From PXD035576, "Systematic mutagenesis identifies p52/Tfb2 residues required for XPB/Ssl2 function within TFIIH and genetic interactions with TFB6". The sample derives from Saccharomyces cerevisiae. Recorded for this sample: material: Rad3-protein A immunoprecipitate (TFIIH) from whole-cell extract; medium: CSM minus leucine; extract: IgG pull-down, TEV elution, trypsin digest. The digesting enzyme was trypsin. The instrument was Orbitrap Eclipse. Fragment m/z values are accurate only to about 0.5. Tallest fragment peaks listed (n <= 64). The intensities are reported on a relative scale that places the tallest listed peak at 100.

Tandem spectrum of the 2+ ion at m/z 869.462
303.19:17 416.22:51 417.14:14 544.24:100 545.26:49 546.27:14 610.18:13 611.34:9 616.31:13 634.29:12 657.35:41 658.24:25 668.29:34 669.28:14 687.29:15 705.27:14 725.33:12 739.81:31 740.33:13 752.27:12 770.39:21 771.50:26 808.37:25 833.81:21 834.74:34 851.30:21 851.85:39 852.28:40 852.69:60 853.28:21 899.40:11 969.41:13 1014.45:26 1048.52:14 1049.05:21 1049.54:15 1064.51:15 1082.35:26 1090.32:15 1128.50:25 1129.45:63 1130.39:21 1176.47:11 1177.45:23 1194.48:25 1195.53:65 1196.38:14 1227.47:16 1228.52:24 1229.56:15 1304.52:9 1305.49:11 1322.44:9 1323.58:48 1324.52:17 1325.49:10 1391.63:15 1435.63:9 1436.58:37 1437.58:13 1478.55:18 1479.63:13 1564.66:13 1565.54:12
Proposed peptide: FISYVDDQLLQIQR
Confidence: 0.99
Mods: none; Matched intensity: 33%; Bond coverage: 9 of 13; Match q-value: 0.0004; Protein's organism: Saccharomyces cerevisiae
Assignments:
- y4, 544.24
- y3, 416.22
- y4 isotope, 545.26
- y5, 657.35
- y12²⁺, 739.81
- y9, 1128.50
- b10, 1194.48
- b10-NH3, 1177.45
- y6, 770.39
- y2, 303.19
- y10, 1227.47
- b9-NH3, 1064.51
- y3 isotope, 417.14
- b5, 610.18
- b6, 725.33
- b11-NH3, 1305.49
- b10-H2O, 1176.47
- b11-H2O, 1304.52
- b12, 1435.63